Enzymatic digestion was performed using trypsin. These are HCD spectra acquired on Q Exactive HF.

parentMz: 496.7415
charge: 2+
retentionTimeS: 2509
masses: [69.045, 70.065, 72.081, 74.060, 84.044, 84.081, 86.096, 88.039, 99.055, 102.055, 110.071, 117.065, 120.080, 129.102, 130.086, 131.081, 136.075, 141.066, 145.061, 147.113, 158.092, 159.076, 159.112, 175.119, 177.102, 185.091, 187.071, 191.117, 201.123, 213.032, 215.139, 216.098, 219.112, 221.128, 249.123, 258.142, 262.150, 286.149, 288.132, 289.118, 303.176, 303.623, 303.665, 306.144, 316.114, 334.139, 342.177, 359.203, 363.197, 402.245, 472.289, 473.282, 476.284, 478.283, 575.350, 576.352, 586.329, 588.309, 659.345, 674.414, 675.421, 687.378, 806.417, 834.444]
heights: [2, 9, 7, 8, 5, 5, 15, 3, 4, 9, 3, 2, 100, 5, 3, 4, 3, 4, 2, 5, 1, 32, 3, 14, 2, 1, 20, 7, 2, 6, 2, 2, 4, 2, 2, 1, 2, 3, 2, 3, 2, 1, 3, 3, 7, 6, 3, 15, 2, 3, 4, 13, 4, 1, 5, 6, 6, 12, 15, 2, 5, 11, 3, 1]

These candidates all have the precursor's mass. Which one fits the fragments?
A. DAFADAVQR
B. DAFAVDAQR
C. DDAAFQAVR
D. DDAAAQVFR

A
Matched b and y ions: 9 for A, 7 for B, 2 for C and 1 for D.

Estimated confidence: confident
Assigned peaks: 120.080 imm F, 159.076 a2+, 187.071 b2+, 659.345 y6+, 175.119 y1+, 473.282 y4+, 588.309 y5+, 72.081 imm V, 191.117 AF-CO internal, 334.139 b3+, 84.044 imm Q-NH3, 219.112 AF internal, 402.245 y3+, 286.149 y2-NH3+, 306.144 a3+, 806.417 y7+, 88.039 a1+, 303.176 y2+, 158.092 y1-NH3+
Probably mixed in: TGFTNIPSR/2 at m/z 496.76, with 262.150 y2+, 359.203 y3+, 472.289 y4+, 586.329 y5+, 687.378 y6+, 834.444 y7+